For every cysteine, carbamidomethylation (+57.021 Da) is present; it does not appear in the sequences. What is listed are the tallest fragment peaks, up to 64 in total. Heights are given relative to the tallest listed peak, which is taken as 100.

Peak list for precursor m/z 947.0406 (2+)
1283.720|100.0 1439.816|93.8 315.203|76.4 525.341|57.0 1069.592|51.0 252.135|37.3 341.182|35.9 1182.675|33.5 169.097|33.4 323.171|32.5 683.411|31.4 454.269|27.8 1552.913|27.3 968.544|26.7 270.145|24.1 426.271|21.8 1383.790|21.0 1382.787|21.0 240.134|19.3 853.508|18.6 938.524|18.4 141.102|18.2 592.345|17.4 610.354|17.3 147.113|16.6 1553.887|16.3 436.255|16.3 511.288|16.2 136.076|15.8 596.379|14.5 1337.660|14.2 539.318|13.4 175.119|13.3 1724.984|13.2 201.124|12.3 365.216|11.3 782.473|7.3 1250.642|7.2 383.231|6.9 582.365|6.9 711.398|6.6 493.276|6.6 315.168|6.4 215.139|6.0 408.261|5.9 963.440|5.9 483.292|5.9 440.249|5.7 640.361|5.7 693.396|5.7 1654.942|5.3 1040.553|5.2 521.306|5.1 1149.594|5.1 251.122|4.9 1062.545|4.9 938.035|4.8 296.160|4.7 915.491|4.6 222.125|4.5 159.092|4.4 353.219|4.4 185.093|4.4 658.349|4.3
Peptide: APATLGVTLTDAVSAPLPAK
Confidence in the match: 99%
Modifications: none
Molecular formula: C85H145N21O27
Precursor mass error: +2.5 ppm
Explained intensity: 87%
Cleavages seen: 16 of 19
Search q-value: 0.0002
Protein match: Adenylate/guanylate cyclase domain-containing protein (F7D13_15955, A0ABX6EM40)
Position in protein: 144-163
Observed mass: 1892.067 Da
Explained peaks:
m/z 141.102: a2
m/z 147.113: y1
m/z 169.097: b2
m/z 201.124: y2-NH3
m/z 215.139: internal-TL
m/z 222.125: b3-H2O
m/z 240.134: b3
m/z 252.135: internal-PAT-H2O
m/z 270.145: internal-PAT
m/z 315.203: y3
m/z 323.171: b4-H2O
m/z 341.182: b4
m/z 383.231: internal-PATL
m/z 426.271: a5
m/z 436.255: b5-H2O
m/z 440.249: internal-PATLG
m/z 454.269: b5
m/z 483.292: a6
m/z 493.276: b6-H2O
m/z 511.288: b6
m/z 525.341: y5
m/z 539.318: internal-PATLGV
m/z 582.365: a7
m/z 592.345: b7-H2O
m/z 596.379: y6
m/z 610.354: b7
m/z 683.411: y7
m/z 693.396: b8-H2O
m/z 711.398: b8
m/z 782.473: y8
m/z 853.508: y9
m/z 938.035: prec-H2O++
m/z 938.524: prec-NH3++
m/z 968.544: y10
m/z 1040.553: b11
m/z 1069.592: y11
m/z 1182.675: y12
m/z 1283.720: y13
m/z 1382.787: y14
m/z 1383.790: y14 iso1
m/z 1439.816: y15
m/z 1552.913: y16
m/z 1724.984: y18

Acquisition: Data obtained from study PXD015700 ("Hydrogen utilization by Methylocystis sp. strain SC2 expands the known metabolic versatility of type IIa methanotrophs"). Species of origin: Methylocystis hydrogenophila. Cell pellets lysed by sonication in 2% sodium deoxycholate with TCEP at 95 °C, alkylated with iodoacetamide, digested with LysC and trypsin, SDC removed with TFA, C18 desalted; label-free LC-MS/MS on Q Exactive. Conditions of this sample: strain: SC2; material: cells. Digestion enzyme: trypsin. Instrument: Q Exactive.